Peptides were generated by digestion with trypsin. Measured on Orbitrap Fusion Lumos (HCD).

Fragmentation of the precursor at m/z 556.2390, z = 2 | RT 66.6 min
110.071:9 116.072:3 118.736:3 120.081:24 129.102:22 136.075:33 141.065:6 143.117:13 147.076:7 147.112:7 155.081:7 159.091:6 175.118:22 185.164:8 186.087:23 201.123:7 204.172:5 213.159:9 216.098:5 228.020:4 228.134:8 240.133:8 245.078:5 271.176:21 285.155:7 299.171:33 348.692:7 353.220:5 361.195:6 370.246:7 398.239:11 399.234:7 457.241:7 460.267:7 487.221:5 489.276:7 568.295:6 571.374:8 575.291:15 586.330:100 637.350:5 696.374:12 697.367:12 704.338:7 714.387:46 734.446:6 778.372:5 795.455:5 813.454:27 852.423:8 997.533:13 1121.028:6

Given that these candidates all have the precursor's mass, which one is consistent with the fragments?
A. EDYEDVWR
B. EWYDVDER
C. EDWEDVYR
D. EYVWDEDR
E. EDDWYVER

A, EDYEDVWR. Series b and y, matched ions: 6 for A, 1 for B, 2 for C, 1 for D and 2 for E.

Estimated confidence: 0.99
Interpreted peaks:
175.118	y1 +R
361.195	y2 +W
460.267	y3 +V
575.291	y4 +D
704.338	y5 +E
245.078	b2 +ED
136.075	immonium Y
159.091	immonium W